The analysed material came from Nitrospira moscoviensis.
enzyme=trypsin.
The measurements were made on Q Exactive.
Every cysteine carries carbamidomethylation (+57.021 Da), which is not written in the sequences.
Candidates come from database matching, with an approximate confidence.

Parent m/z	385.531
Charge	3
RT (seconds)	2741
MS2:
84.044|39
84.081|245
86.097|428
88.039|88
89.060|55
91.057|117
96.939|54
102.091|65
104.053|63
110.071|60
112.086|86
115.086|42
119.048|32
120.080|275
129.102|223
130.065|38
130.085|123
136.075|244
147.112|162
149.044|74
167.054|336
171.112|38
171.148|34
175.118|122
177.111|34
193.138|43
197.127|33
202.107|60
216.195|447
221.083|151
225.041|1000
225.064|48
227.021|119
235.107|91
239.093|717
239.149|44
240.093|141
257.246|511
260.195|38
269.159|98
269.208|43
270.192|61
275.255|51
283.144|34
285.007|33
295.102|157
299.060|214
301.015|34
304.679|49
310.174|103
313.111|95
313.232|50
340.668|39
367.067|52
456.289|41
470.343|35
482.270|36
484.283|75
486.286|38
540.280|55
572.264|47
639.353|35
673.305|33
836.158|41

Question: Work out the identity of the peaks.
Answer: 84.08 = K-NH3 immonium; 86.10 = L/I immonium; 88.04 = D immonium; 112.09 = R-NH3 immonium; 120.08 = F immonium; 129.10 = y1-H2O; 130.09 = y1-NH3; 136.08 = Y immonium; 147.11 = y1; 270.19 = b2; 310.17 = y2; 340.67 = b6-H2O 2+; 482.27 = b4; 572.26 = y4

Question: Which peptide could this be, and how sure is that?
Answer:
#1 RLDPTDFYK (99%)

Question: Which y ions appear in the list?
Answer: y1, y2 and y4.

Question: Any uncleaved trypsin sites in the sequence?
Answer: No cut occurred after R1, so the count is 1.

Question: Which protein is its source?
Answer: Penicillin-binding protein 1A (mrcA, A0A0K2GID9), residues 777 to 785.